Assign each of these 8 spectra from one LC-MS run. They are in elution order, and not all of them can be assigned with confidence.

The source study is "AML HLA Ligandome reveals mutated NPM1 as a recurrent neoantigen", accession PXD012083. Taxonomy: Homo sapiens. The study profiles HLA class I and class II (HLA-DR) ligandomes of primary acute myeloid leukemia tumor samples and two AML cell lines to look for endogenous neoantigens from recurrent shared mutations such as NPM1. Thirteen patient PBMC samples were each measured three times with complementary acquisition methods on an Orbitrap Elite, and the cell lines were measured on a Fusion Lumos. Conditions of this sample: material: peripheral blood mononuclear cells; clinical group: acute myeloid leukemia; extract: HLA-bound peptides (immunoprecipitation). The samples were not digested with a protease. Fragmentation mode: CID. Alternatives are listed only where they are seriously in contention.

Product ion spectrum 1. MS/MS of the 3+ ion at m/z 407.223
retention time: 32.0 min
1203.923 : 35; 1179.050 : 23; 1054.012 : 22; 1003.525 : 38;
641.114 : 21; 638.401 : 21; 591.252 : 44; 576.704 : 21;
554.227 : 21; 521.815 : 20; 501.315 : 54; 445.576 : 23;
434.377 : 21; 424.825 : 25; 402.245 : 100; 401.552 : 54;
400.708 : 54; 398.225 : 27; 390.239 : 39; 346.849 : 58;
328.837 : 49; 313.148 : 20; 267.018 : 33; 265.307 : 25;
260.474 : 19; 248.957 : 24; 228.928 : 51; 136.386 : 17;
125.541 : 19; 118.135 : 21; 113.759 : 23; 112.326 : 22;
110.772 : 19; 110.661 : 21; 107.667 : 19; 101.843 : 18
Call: no peptide assigned
Measured neutral mass: 1218.647 Da

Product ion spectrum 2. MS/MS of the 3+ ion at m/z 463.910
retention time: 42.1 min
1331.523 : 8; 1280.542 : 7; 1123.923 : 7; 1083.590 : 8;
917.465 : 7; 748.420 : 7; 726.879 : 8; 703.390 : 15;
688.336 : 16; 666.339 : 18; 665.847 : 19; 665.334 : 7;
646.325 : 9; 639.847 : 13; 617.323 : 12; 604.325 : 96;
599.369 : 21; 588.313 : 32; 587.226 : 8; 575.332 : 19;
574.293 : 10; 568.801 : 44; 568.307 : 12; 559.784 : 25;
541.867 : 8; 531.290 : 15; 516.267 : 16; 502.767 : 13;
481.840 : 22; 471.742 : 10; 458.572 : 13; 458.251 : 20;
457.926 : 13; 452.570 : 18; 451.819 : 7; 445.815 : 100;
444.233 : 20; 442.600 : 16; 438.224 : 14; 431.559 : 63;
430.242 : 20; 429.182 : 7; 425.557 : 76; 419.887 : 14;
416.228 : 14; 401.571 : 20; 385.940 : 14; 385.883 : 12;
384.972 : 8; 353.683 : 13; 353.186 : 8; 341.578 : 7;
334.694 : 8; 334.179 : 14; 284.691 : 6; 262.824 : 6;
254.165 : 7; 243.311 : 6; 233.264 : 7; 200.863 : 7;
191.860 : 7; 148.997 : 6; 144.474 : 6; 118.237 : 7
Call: RRMFGGPGTASRP
Assignment confidence: confident
Mods: none
Elemental formula: C58H96N22O16S
Taxon: Homo sapiens
Measured neutral mass: 1388.708 Da
Peak identities: 334.18 -> y7-H2O++; 353.19 -> b6++; 430.24 -> y4; 471.74 -> b9-H2O++; 516.27 -> b10++; 531.29 -> y5; 559.78 -> b11++; 574.29 -> b4-NH3; 588.31 -> y6; 688.34 -> b6-NH3

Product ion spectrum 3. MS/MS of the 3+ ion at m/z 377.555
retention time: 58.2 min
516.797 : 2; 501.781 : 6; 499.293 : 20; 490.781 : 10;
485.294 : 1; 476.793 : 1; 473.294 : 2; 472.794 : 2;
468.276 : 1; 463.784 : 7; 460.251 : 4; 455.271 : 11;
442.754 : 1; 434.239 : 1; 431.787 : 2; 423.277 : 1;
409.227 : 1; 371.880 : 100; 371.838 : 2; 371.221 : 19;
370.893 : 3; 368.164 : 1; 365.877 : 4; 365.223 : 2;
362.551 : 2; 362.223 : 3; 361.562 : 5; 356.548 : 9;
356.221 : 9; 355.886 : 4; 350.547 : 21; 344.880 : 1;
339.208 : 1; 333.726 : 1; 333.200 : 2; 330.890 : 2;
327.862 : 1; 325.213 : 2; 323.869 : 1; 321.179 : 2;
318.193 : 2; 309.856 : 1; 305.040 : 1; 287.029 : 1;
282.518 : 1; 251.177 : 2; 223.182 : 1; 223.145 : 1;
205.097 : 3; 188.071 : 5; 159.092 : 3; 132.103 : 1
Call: KGKPVRIM[Oxidation]W
Assignment confidence: probable
Mods: oxidation on M8
Elemental formula: C52H87N15O11S
Measured neutral mass: 1129.643 Da
Peak identities: 159.09 -> Imm-W; 205.10 -> y1; 325.21 -> b6-NH3++; 333.73 -> b6++; 356.22 -> parent-CH4SO+++; 371.88 -> parent-NH3+++; 409.23 -> y6++; 455.27 -> b8-NH3++; 463.78 -> b8++; 501.78 -> y8++

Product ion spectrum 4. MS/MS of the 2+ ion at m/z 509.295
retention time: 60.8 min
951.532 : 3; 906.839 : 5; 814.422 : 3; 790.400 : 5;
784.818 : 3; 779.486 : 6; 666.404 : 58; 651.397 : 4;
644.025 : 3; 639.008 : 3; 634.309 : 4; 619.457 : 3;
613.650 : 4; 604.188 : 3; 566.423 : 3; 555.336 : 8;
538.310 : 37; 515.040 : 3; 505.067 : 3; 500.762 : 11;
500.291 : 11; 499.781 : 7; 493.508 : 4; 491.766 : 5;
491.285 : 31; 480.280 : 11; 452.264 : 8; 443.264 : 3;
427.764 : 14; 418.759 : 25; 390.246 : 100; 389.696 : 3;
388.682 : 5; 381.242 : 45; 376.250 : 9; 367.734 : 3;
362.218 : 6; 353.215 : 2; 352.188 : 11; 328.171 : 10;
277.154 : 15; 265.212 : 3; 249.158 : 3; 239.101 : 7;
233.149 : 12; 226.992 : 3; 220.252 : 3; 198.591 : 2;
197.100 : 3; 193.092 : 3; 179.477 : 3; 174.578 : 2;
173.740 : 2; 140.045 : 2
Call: GRNPIKIGY
Assignment confidence: confident
Mods: none
Elemental formula: C46H76N14O12
Taxon: Homo sapiens
Measured neutral mass: 1016.575 Da
Peak identities: 197.10 -> b2-NH3; 239.10 -> y2; 328.17 -> b3; 352.19 -> y3; 381.24 -> b7-H2O++; 390.25 -> b7++; 418.76 -> b8++; 480.28 -> y4; 500.29 -> parent-H2O++; 538.31 -> b5; 666.40 -> b6; 779.49 -> b7

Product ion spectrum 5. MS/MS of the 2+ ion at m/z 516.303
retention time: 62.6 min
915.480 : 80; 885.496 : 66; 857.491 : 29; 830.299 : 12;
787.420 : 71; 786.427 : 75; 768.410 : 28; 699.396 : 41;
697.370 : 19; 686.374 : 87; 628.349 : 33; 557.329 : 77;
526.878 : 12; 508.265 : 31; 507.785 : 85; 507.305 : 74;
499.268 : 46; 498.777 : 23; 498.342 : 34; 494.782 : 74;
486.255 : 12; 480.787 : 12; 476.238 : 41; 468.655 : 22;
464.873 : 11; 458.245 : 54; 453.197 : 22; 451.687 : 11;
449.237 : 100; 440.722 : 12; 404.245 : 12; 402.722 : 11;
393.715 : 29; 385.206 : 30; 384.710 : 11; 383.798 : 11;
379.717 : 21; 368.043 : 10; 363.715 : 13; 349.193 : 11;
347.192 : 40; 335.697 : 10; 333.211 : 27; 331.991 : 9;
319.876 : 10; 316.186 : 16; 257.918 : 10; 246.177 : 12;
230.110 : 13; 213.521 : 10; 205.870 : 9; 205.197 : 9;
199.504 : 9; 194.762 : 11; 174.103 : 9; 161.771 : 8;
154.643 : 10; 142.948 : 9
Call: GRFGPLASVK
Assignment confidence: probable
Mods: none
Elemental formula: C47H78N14O12
Taxon: Homo sapiens
Measured neutral mass: 1030.591 Da
Peak identities: 246.18 -> y2; 316.19 -> y3-NH3; 333.21 -> y3; 384.71 -> b8-H2O++; 385.21 -> b8-NH3++; 393.72 -> b8++; 404.25 -> y4; 458.25 -> RFGP internal; 507.31 -> parent-H2O++; 507.79 -> parent-NH3++; 628.35 -> b6; 699.40 -> b7; 768.41 -> b8-H2O; 786.43 -> b8; 857.49 -> a9; 885.50 -> b9

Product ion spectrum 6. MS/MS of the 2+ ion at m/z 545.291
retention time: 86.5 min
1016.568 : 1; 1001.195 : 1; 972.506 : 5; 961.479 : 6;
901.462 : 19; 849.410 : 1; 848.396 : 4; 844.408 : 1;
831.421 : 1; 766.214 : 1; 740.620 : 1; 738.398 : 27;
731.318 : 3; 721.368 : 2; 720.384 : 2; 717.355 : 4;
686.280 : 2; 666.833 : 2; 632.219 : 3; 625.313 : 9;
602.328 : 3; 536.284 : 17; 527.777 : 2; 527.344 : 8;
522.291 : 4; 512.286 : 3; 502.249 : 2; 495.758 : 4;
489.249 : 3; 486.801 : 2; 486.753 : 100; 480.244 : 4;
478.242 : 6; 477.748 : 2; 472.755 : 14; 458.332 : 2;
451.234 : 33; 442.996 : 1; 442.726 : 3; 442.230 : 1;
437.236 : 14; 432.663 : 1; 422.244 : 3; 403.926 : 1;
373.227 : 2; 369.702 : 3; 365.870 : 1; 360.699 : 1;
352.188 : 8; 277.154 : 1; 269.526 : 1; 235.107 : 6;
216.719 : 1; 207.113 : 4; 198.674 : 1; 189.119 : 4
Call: KLMDHIYAV
Assignment confidence: confident
Mods: none
Elemental formula: C50H80N12O13S
Taxon: Homo sapiens
Measured neutral mass: 1088.567 Da
Peak identities: 207.11 -> YA-CO internal; 235.11 -> YA internal; 277.15 -> IY internal; 352.19 -> y3; 360.70 -> b6-H2O++; 369.70 -> b6++; 373.23 -> b3; 442.23 -> b7-H2O++; 451.23 -> b7++; 477.75 -> b8-H2O++; 478.24 -> b8-NH3++; 486.75 -> b8++; 536.28 -> parent-H2O++; 602.33 -> y5; 625.31 -> b5; 717.36 -> y6; 720.38 -> b6-H2O; 721.37 -> b6-NH3; 738.40 -> b6; 848.40 -> y7; 901.46 -> b7; 961.48 -> y8; 972.51 -> b8

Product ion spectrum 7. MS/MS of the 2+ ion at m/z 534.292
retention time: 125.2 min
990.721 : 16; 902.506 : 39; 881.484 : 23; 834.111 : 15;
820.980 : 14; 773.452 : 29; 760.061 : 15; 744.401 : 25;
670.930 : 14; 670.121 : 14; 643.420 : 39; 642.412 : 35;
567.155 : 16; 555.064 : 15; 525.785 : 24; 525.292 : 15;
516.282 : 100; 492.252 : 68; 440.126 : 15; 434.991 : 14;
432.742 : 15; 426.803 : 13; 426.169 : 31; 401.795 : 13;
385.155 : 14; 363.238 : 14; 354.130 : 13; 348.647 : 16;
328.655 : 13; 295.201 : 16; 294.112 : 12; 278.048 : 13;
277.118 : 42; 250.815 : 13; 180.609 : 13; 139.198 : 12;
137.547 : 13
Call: VSTKILMEF
Assignment confidence: likely
Measured neutral mass: 1066.569 Da
Peak identities: 277.12 -> y2-H2O; 426.17 -> y3; 525.29 -> parent-H2O++; 525.79 -> parent-NH3++; 642.41 -> b6; 773.45 -> b7; 881.48 -> y7; 902.51 -> b8

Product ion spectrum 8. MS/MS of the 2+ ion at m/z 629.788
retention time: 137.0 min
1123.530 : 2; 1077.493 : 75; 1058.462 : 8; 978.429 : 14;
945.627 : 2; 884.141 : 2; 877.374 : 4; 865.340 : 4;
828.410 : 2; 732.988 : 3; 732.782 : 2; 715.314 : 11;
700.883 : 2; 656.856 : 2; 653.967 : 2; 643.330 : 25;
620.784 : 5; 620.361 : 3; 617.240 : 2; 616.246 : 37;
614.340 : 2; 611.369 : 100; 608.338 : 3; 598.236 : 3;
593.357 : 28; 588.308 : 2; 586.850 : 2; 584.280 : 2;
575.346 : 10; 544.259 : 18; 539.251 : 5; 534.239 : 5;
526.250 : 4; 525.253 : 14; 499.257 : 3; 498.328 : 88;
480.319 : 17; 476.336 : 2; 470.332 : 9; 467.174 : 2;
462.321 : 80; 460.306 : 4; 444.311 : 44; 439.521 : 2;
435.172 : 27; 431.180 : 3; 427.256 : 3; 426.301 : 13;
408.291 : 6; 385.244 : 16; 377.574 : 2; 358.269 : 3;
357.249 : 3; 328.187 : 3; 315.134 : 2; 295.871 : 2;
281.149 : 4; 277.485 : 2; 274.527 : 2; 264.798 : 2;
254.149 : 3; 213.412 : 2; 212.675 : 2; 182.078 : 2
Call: TAEEIAM[Oxidation]LCVY
Assignment confidence: probable
Mods: oxidation on M7
Elemental formula: C54H87N11O19S2
Taxon: Homo sapiens
Measured neutral mass: 1257.561 Da
Peak identities: 182.08 -> y1; 281.15 -> y2; 431.18 -> b4; 526.25 -> b5-H2O; 544.26 -> b5; 620.78 -> parent-H2O++; 715.31 -> y6; 828.41 -> y7; 978.43 -> b9; 1077.49 -> b10